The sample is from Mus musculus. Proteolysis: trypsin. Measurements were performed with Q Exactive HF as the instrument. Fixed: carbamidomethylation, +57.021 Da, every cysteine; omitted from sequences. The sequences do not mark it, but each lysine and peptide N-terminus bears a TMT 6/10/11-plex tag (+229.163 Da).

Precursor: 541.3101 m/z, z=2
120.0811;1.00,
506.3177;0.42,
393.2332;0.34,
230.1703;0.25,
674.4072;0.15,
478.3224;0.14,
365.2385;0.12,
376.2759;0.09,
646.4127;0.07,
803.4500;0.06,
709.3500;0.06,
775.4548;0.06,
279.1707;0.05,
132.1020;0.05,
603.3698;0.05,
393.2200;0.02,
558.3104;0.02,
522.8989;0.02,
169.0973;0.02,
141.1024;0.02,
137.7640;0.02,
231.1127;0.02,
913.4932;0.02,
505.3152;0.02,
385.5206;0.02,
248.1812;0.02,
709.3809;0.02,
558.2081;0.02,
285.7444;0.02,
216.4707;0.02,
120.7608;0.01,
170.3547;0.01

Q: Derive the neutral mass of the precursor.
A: It is 1080.606 Da, since (m/z − 1.00728) × 2 gives that value.

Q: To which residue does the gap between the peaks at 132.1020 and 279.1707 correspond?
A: Between the peaks lies a gap of 147.0687, matching phenylalanine (F), for which the residue mass is 147.0684.

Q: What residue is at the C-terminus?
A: Leucine or isoleucine (L/I).

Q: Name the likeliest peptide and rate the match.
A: {"YLPAEFL": 0.99}

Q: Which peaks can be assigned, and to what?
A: y1+ = 132.1020 | y2+ = 279.1707 | b1+ = 393.2332 | b2+ = 506.3177 | b3+ = 603.3698 | b4+ = 674.4072 | b5+ = 803.4500 | a1+ = 365.2385 | a2+ = 478.3224 | a4+ = 646.4127 | a5+ = 775.4548 | int. PA-CO = 141.1024 | int. PA = 169.0973 | Imm-F = 120.0811 | tag ion = 230.1703

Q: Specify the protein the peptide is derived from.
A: Aldo-keto reductase family 1 member C13 (Akr1c13, Q8VC28), residues 305 to 311; number of other genes with the same peptide: 1.

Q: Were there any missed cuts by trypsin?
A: The peptide contains none.